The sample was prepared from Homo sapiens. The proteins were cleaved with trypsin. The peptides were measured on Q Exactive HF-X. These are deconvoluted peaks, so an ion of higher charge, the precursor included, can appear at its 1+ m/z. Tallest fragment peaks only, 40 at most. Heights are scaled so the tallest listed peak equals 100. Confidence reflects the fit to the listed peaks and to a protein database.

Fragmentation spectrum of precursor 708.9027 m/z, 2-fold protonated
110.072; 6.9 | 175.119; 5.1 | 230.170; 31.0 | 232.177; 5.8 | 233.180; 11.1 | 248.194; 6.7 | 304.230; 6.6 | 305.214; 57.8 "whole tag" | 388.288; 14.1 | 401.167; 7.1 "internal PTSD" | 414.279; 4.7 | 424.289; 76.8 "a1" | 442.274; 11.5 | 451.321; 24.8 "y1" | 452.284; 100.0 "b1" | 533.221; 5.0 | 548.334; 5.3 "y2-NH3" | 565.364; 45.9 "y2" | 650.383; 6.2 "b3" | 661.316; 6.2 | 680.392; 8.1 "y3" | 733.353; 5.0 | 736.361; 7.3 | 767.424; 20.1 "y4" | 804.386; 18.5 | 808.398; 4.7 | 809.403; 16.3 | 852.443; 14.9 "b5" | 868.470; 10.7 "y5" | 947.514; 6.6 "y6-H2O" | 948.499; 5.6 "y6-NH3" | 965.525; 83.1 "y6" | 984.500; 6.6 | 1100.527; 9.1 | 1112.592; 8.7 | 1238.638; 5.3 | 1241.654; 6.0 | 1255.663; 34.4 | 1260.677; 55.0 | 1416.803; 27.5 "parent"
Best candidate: [+304.2071]-FPTSDNK[+304.2071]
Confidence in the match: very strong, 99%
Modified residues: a TMTpro tag on the N-terminus and a TMTpro tag on K7 | Formula: C51[13C]14H103N11[15N]4O19 | Calculated monoisotopic mass: 1415.7906 Da | Share of listed intensity explained: 63% | Taxon: Homo sapiens | Residues the ladder does not order: none